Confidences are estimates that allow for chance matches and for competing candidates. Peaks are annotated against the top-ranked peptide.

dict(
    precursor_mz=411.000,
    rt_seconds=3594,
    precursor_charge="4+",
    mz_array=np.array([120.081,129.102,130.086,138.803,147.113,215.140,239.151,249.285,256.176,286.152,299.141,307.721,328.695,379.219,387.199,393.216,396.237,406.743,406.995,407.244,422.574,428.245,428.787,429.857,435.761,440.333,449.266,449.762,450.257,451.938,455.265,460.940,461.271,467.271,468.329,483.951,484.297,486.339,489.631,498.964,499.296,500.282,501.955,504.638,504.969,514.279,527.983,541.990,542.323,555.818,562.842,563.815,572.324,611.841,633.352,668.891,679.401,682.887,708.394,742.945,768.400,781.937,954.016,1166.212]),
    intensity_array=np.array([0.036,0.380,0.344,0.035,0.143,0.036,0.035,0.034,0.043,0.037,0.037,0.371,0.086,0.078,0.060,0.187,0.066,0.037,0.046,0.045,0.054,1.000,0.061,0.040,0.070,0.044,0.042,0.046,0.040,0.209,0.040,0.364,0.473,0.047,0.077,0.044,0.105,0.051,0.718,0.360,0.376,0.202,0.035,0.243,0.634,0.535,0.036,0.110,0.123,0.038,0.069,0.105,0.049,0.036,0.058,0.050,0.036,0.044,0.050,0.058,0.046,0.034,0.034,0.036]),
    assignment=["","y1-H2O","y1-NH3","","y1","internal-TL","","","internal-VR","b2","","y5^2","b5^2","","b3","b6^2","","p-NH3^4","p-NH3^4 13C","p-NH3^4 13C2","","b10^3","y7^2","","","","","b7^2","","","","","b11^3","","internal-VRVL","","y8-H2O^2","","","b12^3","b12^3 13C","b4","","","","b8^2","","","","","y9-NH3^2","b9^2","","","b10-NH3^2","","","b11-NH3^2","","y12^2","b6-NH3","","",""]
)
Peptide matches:
#1 RETLREIEVRVLK, 99%
Molecular formula: C71H129N23O21
Calculated monoisotopic mass: 1639.9733 Da
Cleavages seen: 12 of 12
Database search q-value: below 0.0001
Measured neutral mass: 1639.971 Da

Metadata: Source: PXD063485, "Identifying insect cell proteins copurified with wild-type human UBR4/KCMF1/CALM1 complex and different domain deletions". The sample was sourced from Trichoplusia ni. Sample details: strain: High Five cells; material: purified recombinant human UBR4/KCMF1/CALM1 complex with copurified insect proteins; extract: HisTrap affinity and size-exclusion purification. Proteolysis was carried out with trypsin. Note that the data were acquired on Orbitrap Exploris 480 with HCD fragmentation.